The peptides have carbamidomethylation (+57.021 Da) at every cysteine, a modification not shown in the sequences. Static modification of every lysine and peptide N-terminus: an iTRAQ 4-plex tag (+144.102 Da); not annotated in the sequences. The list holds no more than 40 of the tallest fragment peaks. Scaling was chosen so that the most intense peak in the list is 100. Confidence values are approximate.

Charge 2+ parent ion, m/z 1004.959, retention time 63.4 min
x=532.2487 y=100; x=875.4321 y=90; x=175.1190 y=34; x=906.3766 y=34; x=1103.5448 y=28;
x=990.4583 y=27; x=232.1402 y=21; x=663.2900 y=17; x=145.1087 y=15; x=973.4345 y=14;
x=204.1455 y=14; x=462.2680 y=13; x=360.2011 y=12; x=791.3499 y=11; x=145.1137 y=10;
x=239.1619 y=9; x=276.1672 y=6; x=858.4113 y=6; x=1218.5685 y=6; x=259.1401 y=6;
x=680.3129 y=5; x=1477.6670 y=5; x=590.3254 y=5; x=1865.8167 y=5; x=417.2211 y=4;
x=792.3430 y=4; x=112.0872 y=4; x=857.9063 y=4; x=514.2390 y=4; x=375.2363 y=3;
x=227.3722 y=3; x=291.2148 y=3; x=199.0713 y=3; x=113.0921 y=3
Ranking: {"SQGDMQDLN[+0.9840]GNNQSVTR": "99%"}
Modifications: deamidation on N9; Matched intensity: 91%; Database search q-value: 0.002; Source protein: Signal transducer and activator of transcription 3 (Stat3, P42227); Protein positions: 181-197
Peak identities: 112.0872 Imm-R-NH3, 145.1087 intact tag, 175.1190 y(1), 204.1455 a(1), 232.1402 b(1), 259.1401 y(2)-NH3, 276.1672 y(2), 360.2011 b(2), 375.2363 y(3), 417.2211 b(3), 462.2680 y(4), 514.2390 b(4)-H2O, 532.2487 b(4), 590.3254 y(5), 663.2900 b(5), 791.3499 b(6), 858.4113 y(8)-NH3, 875.4321 y(8), 906.3766 b(7), 973.4345 y(9)-NH3, 990.4583 y(9), 1103.5448 y(10), 1218.5685 y(11), 1477.6670 y(13)

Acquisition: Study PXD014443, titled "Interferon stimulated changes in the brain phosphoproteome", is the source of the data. Biological source: Mus musculus. Recorded for this sample: material: primary astrocytes; extract: singly phosphorylated peptides; fraction: 2. The proteins had been digested by trypsin. Mass spectrometer used: Q Exactive.